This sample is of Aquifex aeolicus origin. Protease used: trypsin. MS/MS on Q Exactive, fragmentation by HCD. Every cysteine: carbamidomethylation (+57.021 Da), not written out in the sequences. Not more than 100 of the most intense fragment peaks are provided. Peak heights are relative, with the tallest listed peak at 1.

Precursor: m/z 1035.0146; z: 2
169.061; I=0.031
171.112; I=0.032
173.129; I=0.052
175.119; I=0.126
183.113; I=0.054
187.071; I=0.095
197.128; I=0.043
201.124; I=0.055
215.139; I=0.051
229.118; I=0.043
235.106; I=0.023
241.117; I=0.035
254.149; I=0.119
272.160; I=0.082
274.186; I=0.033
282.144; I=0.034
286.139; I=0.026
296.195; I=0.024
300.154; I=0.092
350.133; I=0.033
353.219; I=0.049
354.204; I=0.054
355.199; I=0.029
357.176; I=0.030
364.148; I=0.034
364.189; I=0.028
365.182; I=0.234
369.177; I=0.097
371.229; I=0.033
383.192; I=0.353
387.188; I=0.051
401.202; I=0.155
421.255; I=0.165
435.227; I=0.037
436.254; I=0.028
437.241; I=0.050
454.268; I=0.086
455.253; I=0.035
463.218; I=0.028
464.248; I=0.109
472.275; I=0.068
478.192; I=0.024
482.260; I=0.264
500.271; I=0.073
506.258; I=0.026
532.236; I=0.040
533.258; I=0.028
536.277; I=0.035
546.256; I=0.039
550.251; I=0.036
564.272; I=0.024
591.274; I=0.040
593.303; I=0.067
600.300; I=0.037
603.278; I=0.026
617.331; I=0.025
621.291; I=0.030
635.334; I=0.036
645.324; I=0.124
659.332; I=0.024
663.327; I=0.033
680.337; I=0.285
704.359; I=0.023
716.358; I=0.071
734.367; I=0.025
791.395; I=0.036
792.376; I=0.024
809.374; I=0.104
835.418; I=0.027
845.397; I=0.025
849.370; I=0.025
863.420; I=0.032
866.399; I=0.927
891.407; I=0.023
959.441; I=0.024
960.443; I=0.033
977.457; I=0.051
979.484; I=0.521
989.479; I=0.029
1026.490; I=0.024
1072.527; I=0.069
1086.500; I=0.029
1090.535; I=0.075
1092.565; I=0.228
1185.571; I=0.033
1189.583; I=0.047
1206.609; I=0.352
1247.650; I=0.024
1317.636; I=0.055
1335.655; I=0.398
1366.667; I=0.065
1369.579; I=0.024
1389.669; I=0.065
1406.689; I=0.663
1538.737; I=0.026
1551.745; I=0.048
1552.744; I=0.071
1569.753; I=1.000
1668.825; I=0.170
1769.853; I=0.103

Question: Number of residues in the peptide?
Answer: Peptide length = 19 residues.

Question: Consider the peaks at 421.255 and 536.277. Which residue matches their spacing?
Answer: The interval measures 115.022 and matches aspartate (D), residue mass 115.027.

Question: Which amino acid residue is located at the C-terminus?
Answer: Arginine, symbol R.

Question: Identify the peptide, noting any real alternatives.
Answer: EGITVYAENLIGESGDFVR
Probability correct: 0.99
Could also be: none in contention

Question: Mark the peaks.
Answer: 169.06 -> b2-H2O+ | 171.11 -> internal-GI | 173.13 -> internal-TV-CO | 175.12 -> y1+ | 183.11 -> internal-TV-H2O | 187.07 -> b2+ | 197.13 -> internal-IT-H2O | 201.12 -> internal-TV | 215.14 -> internal-IT | 235.11 -> internal-YA | 272.16 -> a3+ | 274.19 -> y2+ | 282.14 -> b3-H2O+ | 300.15 -> b3+ | 357.18 -> internal-ENL | 364.15 -> internal-YAE | 364.19 -> internal-TVY | 371.23 -> internal-GITV | 383.19 -> b4-H2O+ | 387.19 -> internal-IGES | 401.20 -> b4+ | 421.26 -> y3+ | 463.22 -> internal-VYAE | 472.28 -> a5+ | 478.19 -> internal-YAEN | 482.26 -> b5-H2O+ | 500.27 -> b5+ | 536.28 -> y4+ | 593.30 -> y5+ | 645.32 -> b6-H2O+ | 659.33 -> y12-H2O++ | 663.33 -> b6+ | 680.34 -> y6+ | 716.36 -> b7-H2O+ | 734.37 -> b7+ | 809.37 -> y7+ | 835.42 -> a8+ | 845.40 -> b8-H2O+ | 849.37 -> y8-NH3+ | 863.42 -> b8+ | 866.40 -> y8+ | 959.44 -> b9-H2O+ | 960.44 -> b9-NH3+ | 977.46 -> b9+ | 979.48 -> y9+ | 1026.49 -> p-NH3++ | 1072.53 -> b10-H2O+ | 1090.54 -> b10+ | 1092.57 -> y10+ | 1189.58 -> y11-NH3+ | 1206.61 -> y11+ | 1317.64 -> y12-H2O+ | 1335.66 -> y12+ | 1389.67 -> b13+ | 1406.69 -> y13+ | 1551.75 -> y14-H2O+ | 1552.74 -> y14-NH3+ | 1569.75 -> y14+ | 1668.83 -> y15+ | 1769.85 -> y16+